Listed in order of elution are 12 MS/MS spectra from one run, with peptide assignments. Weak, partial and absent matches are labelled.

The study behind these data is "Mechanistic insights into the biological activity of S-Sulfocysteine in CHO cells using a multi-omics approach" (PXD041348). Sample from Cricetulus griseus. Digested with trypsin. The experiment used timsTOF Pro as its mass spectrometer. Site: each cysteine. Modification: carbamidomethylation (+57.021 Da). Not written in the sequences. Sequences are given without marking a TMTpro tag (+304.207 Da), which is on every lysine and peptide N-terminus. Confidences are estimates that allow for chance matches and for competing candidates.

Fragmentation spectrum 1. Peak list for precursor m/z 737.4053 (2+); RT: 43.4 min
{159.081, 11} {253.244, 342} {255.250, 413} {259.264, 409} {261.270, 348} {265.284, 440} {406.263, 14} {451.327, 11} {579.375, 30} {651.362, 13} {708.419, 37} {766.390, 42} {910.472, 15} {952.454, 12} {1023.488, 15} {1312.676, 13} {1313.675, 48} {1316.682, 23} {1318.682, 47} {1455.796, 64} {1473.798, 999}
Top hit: TSASDEGAK
Certainty: high, 90%
Precursor error: -0.5 ppm
Matched intensity: 35%
Bonds covered: 7 of 8
Peaks accounted for:
- 406.263: b1
- 579.375: y3
- 651.362: b4
- 708.419: y4
- 766.390: b5
- 910.472: y6
- 952.454: b7
- 1023.488: b8
- 1473.798: precursor

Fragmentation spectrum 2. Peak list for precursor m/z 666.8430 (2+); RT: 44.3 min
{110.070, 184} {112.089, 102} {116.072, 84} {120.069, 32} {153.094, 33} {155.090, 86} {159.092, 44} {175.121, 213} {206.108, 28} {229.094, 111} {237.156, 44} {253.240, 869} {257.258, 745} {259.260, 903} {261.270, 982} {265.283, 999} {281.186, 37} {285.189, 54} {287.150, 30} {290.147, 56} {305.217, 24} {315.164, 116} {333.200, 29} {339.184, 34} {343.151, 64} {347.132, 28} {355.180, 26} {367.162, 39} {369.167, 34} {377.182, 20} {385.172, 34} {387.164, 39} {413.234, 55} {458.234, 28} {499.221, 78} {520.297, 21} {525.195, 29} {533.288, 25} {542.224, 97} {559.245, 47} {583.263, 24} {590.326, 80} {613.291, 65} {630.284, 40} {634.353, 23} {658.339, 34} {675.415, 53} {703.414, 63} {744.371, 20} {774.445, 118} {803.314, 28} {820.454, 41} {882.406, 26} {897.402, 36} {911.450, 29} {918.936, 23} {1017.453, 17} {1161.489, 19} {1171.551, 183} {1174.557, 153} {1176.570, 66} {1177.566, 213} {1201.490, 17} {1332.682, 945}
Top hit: GGNGLAPGDDR
Certainty: high, 90%
Precursor error: -3.0 ppm
Matched intensity: 22%
Bonds covered: 5 of 10
Peaks accounted for:
- 112.089: immonium R-NH3
- 175.121: y1
- 290.147: y2
- 305.217: tag ion
- 387.164: y3-H2O
- 542.224: y5-NH3
- 559.245: y5
- 590.326: b4
- 630.284: y6
- 658.339: precursor-NH3²⁺
- 675.415: a5
- 703.414: b5
- 774.445: b6
- 897.402: y9-NH3
- 1332.682: precursor

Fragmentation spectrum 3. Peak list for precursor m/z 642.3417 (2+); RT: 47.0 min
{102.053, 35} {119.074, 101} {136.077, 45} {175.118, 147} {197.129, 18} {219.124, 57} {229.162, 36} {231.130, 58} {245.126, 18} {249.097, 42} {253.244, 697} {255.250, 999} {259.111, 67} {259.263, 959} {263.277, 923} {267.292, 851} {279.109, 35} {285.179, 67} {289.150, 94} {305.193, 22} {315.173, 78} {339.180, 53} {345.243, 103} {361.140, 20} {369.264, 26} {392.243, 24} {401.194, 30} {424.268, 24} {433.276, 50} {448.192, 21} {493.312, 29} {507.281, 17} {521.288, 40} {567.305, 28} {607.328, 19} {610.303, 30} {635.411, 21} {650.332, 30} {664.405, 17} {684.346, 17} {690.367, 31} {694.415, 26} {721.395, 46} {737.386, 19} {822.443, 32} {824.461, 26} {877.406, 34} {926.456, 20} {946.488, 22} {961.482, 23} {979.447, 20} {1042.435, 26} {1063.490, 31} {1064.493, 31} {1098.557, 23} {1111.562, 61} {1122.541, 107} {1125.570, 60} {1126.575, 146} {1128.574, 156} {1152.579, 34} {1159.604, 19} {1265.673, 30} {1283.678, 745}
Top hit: SESLTAESR
Certainty: high, 90%
Precursor error: -0.1 ppm
Matched intensity: 4%
Bonds covered: 5 of 8
Peaks accounted for:
- 102.053: immonium E
- 175.118: y1
- 245.126: y2-NH3
- 392.243: b1
- 521.288: b2
- 721.395: b4
- 822.443: b5

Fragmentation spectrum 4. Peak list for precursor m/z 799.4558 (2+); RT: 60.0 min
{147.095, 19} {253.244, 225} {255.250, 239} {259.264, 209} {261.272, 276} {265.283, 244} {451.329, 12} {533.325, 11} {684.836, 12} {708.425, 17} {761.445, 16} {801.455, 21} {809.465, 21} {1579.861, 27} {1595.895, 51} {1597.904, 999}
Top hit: IQENTEQK
Certainty: high, 90%
Precursor error: +0.1 ppm
Matched intensity: 43%
Bonds covered: 2 of 7
Peaks accounted for:
- 708.425: y3
- 809.465: y4
- 1597.904: precursor

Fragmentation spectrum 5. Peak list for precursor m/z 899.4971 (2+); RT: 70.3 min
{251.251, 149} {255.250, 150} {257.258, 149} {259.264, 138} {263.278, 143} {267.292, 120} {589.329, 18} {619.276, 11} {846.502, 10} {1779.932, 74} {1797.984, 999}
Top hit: NQSLVEENEK
Certainty: low, 60%
Close rivals: something else (low, 40%)
Peaks accounted for:
- 846.502: b5
- 1797.984: precursor

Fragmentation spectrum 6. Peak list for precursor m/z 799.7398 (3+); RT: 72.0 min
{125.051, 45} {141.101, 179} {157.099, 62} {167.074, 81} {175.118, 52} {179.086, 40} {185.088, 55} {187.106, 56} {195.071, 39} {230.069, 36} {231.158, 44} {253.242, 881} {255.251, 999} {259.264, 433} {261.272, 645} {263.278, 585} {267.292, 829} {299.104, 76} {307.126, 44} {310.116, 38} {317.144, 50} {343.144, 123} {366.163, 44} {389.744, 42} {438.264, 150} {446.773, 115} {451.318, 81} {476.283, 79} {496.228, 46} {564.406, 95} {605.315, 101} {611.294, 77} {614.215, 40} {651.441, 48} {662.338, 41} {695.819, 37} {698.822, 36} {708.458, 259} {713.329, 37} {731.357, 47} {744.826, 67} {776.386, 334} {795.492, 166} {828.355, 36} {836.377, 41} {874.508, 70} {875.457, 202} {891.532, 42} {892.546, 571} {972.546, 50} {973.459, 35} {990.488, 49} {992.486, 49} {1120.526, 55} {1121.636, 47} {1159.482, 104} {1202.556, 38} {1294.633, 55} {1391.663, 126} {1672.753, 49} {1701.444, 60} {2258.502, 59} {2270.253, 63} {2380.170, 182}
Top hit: GGGEGNVDETGNNPSGSLK
Certainty: very high, 99%
Precursor error: -3.7 ppm
Matched intensity: 27%
Bonds covered: 13 of 18
Peaks accounted for:
- 438.264: y6-NH3²⁺
- 446.773: y6²⁺
- 451.318: y1
- 476.283: b3
- 564.406: y2
- 605.315: b4
- 651.441: y3
- 662.338: b5
- 708.458: y4
- 776.386: b6
- 795.492: y5
- 875.457: b7
- 892.546: y6
- 973.459: b8-NH3
- 990.488: b8
- 1202.556: b10-H2O
- 1391.663: b12
- 1672.753: b15-NH3

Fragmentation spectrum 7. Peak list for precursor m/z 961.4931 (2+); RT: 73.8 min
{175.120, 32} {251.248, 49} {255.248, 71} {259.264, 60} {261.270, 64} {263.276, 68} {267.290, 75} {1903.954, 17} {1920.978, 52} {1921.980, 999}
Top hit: STPSGGDVQVTEDAVR
Certainty: low, 60%
Close rivals: something else (low, 40%)
Peaks accounted for:
- 175.120: y1
- 1921.980: precursor

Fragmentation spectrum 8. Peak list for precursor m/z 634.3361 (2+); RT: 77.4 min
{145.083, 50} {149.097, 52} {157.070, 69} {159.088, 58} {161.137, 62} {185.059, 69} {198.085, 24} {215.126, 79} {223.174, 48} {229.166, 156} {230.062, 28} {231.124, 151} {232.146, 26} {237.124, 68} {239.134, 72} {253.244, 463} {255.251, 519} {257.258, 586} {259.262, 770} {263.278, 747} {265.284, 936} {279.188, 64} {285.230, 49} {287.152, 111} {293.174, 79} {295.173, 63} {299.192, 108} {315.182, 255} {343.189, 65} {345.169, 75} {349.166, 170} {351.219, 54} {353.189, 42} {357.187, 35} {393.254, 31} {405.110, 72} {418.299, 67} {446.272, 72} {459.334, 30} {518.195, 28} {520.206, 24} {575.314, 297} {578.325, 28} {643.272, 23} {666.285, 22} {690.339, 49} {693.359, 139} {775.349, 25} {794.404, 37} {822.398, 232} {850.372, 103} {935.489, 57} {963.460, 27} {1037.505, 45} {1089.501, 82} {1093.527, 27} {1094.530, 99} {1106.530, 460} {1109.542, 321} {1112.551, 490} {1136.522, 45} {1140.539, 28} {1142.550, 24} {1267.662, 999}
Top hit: ICDEITGR
Certainty: high, 90%
Precursor error: +1.1 ppm
Matched intensity: 24%
Bonds covered: 5 of 7
Peaks accounted for:
- 215.126: y4-NH3²⁺
- 315.182: y3-H2O
- 418.299: b1
- 446.272: y4
- 575.314: y5
- 578.325: b2
- 690.339: y6
- 693.359: b3
- 794.404: a4
- 822.398: b4
- 850.372: y7
- 935.489: b5
- 1267.662: precursor

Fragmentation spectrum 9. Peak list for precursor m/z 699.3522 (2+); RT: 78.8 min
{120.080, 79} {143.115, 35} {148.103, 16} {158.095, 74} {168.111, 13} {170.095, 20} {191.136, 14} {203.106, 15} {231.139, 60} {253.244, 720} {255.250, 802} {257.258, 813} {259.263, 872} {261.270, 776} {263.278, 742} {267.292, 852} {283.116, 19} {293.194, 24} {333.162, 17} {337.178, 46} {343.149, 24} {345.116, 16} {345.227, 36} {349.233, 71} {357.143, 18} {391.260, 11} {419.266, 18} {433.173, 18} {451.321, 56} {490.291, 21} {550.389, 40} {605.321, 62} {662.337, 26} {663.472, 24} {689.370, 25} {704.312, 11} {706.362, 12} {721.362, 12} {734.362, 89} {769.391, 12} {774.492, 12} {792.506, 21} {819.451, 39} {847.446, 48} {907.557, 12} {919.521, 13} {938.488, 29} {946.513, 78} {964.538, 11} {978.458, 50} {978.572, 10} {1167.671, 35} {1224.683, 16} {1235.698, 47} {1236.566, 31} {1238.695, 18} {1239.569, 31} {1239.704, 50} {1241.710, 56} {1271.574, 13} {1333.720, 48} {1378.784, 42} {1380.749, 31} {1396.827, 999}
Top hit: DGNAFEDGLR
Certainty: high, 90%
Precursor error: -0.6 ppm
Matched intensity: 3%
Bonds covered: 3 of 9
Peaks accounted for:
- 120.080: immonium F
- 158.095: y1-NH3
- 345.227: y3
- 662.337: b4
- 978.458: y9
Probably co-isolated: NADELVK, 2+, precursor 698.92. Ions: y1 451.321, b2 490.291, y2 550.389, b3 605.321, y3 663.472, b4 734.362, b5 847.446, b6 946.513

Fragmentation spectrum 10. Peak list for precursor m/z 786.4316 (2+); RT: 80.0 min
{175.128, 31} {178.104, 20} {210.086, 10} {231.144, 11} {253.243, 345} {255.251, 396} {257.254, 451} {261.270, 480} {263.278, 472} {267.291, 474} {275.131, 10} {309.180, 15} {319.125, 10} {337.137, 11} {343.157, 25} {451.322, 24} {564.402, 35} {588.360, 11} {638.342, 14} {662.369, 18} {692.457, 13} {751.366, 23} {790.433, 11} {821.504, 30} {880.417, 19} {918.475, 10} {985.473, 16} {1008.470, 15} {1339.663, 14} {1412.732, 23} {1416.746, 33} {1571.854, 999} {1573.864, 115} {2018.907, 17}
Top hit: AEMDEQIK
Certainty: high, 90%
Precursor error: -2.3 ppm
Matched intensity: 4%
Bonds covered: 4 of 7
Peaks accounted for:
- 451.322: y1
- 564.402: y2
- 692.457: y3
- 751.366: b4
- 821.504: y4
- 880.417: b5
- 1008.470: b6

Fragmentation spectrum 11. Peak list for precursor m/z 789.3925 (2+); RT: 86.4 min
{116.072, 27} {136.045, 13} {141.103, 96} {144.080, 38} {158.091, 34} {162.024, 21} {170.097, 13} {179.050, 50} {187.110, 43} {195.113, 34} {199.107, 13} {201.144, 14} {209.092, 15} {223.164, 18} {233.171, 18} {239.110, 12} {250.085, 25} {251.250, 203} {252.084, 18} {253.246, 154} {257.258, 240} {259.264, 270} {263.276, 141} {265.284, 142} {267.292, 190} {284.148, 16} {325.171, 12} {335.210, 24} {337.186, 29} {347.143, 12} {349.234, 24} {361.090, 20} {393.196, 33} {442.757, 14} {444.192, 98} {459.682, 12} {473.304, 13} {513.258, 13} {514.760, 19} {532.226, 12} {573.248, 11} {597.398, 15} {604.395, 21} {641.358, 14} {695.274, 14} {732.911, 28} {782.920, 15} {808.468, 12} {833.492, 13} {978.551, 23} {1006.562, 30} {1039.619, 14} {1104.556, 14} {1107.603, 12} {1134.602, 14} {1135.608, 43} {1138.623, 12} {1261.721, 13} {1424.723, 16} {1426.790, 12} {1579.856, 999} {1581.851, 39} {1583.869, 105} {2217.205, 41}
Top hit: GLQVESSEPPAC
Certainty: high, 90%
Precursor error: -1.5 ppm
Matched intensity: 6%
Bonds covered: 5 of 11
Peaks accounted for:
- 179.050: y1
- 250.085: y2
- 347.143: y3
- 444.192: y4
- 573.248: y5
- 1134.602: b8

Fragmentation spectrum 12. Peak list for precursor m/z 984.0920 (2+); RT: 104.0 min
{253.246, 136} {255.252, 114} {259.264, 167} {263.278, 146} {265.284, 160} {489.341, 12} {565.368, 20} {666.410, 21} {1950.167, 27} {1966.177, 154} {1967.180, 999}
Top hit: AIASTGANVIVTGGK
Certainty: low, 60%
Close rivals: something else (low, 40%)
Peaks accounted for:
- 489.341: b2
- 565.368: y3
- 666.410: y4
- 1967.180: precursor